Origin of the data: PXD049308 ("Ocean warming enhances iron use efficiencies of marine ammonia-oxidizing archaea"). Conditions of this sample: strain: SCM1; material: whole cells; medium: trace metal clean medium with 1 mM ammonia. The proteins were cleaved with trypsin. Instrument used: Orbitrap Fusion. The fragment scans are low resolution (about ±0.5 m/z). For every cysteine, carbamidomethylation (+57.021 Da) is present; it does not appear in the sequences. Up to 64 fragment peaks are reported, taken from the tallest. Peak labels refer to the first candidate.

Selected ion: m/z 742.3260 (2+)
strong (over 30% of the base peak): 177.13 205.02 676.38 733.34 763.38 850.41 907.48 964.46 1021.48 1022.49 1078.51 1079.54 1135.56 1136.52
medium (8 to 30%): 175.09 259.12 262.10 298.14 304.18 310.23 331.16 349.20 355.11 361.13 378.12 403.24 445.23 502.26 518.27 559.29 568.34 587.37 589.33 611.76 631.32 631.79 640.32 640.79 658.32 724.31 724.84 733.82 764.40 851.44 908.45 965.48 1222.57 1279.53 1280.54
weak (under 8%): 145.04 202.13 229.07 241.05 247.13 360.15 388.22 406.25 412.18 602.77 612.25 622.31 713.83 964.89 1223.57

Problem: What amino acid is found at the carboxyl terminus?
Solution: Residue: arginine (R).

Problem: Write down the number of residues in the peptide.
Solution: 17 residues.

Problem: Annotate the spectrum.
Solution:
  175.09 y1
  304.18 y2
  403.24 y3
  518.27 y4
  589.33 y5
  676.38 y6
  763.38 y7
  850.41 y8
  907.48 y9
  964.46 y10
  1021.48 y11
  1078.51 y12
  1135.56 y13
  568.34 y13^2+
  1222.57 y14
  611.76 y14^2+
  1279.53 y15
  640.32 y15^2+
  713.83 y16^2+
  205.02 b2
  262.10 b3
  349.20 b4
  406.25 b5
  658.32 y6-H2O
  602.77 y14-H2O^2+
  631.32 y15-H2O^2+
  331.16 b4-H2O
  388.22 b5-H2O
  445.23 b6-H2O
  502.26 b7-H2O
  559.29 b8-H2O
  177.13 a2
  378.12 a5
  733.34 parent-H2O^2+
  764.40 y7 iso1
  851.44 y8 iso1
  908.45 y9 iso1
  1022.49 y11 iso1
  1079.54 y12 iso1
  1136.52 y13 iso1
  1223.57 y14 iso1
  1280.54 y15 iso1

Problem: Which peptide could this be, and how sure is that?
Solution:
  GFGSGGGGGSSSADVER (0.99)

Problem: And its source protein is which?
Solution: Uncharacterized protein (Nmar_1501, A9A4U3), residues 6 to 22.

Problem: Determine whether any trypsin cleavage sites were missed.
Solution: It has none.